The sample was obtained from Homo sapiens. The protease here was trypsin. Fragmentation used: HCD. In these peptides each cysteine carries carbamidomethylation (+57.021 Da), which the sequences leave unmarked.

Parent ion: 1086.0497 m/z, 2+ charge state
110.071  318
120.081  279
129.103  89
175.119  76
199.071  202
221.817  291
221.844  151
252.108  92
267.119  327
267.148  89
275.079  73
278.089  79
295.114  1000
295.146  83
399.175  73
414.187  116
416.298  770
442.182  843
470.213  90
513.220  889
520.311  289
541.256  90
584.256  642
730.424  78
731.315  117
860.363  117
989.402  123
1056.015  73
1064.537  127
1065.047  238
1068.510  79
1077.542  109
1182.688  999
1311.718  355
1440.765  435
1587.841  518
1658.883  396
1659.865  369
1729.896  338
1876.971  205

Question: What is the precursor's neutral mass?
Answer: Neutral mass: 2170.085 Da; formula: (m/z − 1.00728) × 2.

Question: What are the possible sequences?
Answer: (+43.01)-GGHFAAFEEPELLAQDIRK
Reliability: almost certain

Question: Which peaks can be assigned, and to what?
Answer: 110.071 is immonium H; 120.081 is immonium F; 129.103 is y1-H2O; 267.119 is a3; 295.114 is b3; 414.187 is a4; 416.298 is y3; 442.182 is b4; 513.220 is b5; 584.256 is b6; 730.424 is y6; 731.315 is b7; 860.363 is b8; 989.402 is b9; 1077.542 is prec-NH3(2+); 1182.688 is y10; 1311.718 is y11; 1440.765 is y12; 1587.841 is y13; 1658.883 is y14; 1729.896 is y15; 1876.971 is y16

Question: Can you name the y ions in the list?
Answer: y3, y6, y10, y11, y12, y13, y14, y15 and y16.